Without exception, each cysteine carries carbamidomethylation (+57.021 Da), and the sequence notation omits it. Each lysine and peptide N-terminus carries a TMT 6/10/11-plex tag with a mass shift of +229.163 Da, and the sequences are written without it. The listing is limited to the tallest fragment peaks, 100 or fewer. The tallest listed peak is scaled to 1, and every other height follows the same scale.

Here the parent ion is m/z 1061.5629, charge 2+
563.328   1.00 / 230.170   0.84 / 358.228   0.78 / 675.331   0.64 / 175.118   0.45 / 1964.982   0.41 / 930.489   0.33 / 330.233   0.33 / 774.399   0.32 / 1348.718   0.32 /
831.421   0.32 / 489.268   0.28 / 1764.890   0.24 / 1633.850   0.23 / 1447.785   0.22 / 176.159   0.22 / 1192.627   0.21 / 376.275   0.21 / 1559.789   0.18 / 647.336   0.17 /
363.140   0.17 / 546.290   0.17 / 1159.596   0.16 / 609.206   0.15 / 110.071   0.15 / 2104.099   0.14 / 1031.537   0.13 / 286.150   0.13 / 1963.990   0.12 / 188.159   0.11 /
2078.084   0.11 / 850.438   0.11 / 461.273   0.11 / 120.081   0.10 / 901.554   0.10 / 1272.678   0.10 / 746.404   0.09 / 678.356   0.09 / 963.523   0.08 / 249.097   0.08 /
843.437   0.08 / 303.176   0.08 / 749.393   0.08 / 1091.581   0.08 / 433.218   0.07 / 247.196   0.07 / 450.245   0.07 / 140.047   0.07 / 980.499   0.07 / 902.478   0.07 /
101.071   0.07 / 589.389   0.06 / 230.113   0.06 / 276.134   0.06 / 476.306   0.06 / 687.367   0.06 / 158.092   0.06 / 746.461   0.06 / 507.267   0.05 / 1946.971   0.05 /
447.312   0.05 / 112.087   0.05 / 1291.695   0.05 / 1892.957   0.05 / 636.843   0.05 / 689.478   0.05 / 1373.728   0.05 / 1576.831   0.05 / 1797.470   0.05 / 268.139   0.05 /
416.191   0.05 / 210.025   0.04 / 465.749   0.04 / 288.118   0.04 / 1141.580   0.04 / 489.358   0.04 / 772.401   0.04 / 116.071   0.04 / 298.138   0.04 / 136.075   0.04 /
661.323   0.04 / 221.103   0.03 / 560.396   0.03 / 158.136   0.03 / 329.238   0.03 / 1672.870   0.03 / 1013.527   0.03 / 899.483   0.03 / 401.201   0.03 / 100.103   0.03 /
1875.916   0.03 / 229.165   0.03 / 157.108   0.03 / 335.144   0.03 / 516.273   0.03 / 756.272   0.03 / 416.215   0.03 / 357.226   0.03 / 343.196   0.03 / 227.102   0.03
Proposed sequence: QMGEVGVTQLTADLFQR 99%
Mass error: +1.0 ppm; Backbone bonds with an ion: 16 of 16; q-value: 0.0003; From protein: JmjC domain-containing protein (NEMVEDRAFT_v1g248390, A7T0R8); Neutral mass: 2121.111 Da; Residues whose order the peaks leave open: none
Annotation: 101.071: Q immonium, 112.087: R-NH3 immonium, 120.081: F immonium, 157.108: y(1)-H2O, 158.092: y(1)-NH3, 175.118: y(1), 230.113: int(TQ), 230.170: intact tag, 276.134: int(FQ), 286.150: y(2)-NH3, 288.118: int(TAD), 303.176: y(2), 330.233: a(1), 343.196: int(TQL), 358.228: b(1), 401.201: int(LTAD), 433.218: y(3)-NH3, 450.245: y(3), 461.273: a(2), 489.268: b(2), 546.290: b(3), 563.328: y(4), 647.336: a(4), 661.323: y(5)-NH3, 675.331: b(4), 678.356: y(5), 746.404: a(5), 749.393: y(6), 774.399: b(5), 831.421: b(6), 850.438: y(7), 930.489: b(7), 963.523: y(8), 1013.527: b(8)-H2O, 1031.537: b(8), 1091.581: y(9), 1141.580: b(9)-H2O, 1159.596: b(9), 1192.627: y(10), 1272.678: b(10), 1291.695: y(11), 1348.718: y(12), 1373.728: b(11), 1447.785: y(13), 1559.789: b(13), 1576.831: y(14), 1633.850: y(15), 1672.870: b(14), 1764.890: y(16)

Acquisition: The origin of the sample is Nematostella vectensis. Recorded for this sample: material: decellularized mesoglea (extracellular matrix). Protease for the digest: trypsin. The mass spectrometer was Q Exactive.